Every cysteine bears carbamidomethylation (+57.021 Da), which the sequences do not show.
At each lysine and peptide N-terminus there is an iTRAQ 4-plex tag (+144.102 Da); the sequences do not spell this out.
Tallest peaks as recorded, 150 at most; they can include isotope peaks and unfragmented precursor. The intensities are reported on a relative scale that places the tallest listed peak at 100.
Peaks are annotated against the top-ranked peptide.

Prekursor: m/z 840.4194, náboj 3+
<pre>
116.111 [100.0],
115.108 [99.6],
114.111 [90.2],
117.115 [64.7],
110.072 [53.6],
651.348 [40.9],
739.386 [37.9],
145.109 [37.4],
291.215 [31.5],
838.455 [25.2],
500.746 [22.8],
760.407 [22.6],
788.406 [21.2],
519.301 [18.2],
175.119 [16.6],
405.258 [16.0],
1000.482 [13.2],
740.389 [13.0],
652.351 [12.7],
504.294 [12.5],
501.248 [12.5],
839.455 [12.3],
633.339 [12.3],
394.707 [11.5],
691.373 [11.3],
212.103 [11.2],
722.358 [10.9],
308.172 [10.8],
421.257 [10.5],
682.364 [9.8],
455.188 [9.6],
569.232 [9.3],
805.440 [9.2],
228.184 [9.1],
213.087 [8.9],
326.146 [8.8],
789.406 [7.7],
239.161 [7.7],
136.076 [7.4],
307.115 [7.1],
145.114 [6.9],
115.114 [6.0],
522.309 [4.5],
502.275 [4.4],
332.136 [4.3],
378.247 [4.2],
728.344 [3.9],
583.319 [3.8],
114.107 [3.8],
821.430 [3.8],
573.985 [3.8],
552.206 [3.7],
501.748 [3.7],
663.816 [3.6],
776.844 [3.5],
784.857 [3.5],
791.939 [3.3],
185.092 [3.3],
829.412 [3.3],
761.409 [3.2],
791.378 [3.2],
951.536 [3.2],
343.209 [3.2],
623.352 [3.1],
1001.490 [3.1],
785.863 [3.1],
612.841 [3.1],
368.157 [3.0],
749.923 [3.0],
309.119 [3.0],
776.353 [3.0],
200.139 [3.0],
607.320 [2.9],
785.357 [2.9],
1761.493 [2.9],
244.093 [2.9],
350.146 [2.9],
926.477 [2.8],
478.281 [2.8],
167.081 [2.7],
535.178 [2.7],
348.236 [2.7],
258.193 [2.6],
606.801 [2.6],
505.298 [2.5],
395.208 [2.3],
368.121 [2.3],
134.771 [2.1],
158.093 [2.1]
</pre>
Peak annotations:
m/z 291.22: y1 +K
m/z 405.26: y2 +N
m/z 519.30: y3 +N
m/z 682.36: y4 +Y
m/z 739.39: y5 +G
m/z 838.46: y6 +V
m/z 951.54: y7 +I
m/z 308.17: b1 +Y
m/z 421.26: b2 +L
m/z 522.31: b3 +T
m/z 651.35: b4 +E
m/z 788.41: b5 +H
m/z 394.71: b5(2+)
m/z 1000.48: b7 +PD
m/z 500.75: b7(2+)
m/z 784.86: b12(2+)
m/z 502.28: y3-NH3
m/z 722.36: y5-NH3
m/z 821.43: y6-NH3
m/z 504.29: b3-H2O
m/z 633.34: b4-H2O
m/z 776.35: b12-NH3(2+)
m/z 623.35: a4
m/z 760.41: a5
m/z 185.09: PD-CO internal
m/z 212.10: PN internal
m/z 213.09: PD internal
m/z 244.09: NE internal
m/z 326.15: PNN internal
m/z 350.15: HPD internal
m/z 368.16: TEH internal
m/z 455.19: PNNE internal
m/z 569.23: PNNEN internal
m/z 110.07: immonium H
m/z 136.08: immonium Y
m/z 145.11: tag ion
m/z 114.11: tag reporter
m/z 114.11: tag reporter
m/z 115.11: tag reporter
m/z 115.11: tag reporter
m/z 116.11: tag reporter
m/z 117.12: tag reporter
m/z 395.21: b5(2+) iso1
m/z 501.25: b7(2+) iso1
m/z 501.75: b7(2+) iso2
m/z 505.30: b3-H2O iso1
m/z 652.35: b4 iso1
m/z 740.39: y5 iso1
m/z 761.41: a5 iso1
m/z 785.36: b12(2+) iso1
m/z 785.86: b12(2+) iso2
m/z 789.41: b5 iso1
m/z 839.46: y6 iso1
m/z 1001.49: b7 iso1
Sequence: YLTEHPDPNNENIVGYNNK (very strong, 99%)
Mods: only the fixed ones
Molecular formula: C105[13C]6H167N29[15N]2O36
Mass error: +1.3 ppm
Explained intensity: 86%
Bonds covered: 13 of 18
Protein: Pre-mRNA-processing-splicing factor 8 (Prpf8, Q99PV0)
Organism: Mus musculus
Neutral mass: 2518.236 Da
Order taken from the database: P6-D7, P8-N12

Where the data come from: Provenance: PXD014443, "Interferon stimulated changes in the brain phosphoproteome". The specimen is from Mus musculus. The study asks how type I interferon (IFN-α) changes protein phosphorylation in the brain. Primary mouse microglia and astrocytes were treated with IFN-α for 0, 5, 15 and 30 min, and cerebella of transgenic GIFN39 mice with brain-targeted IFN-α production were compared with wild-type mice. Conditions were multiplexed with isobaric labels, and peptides were split into phospho-enriched and non-phosphorylated populations with HILIC fractionation. Peptides were produced with trypsin as the protease. Analysis was carried out on Q Exactive.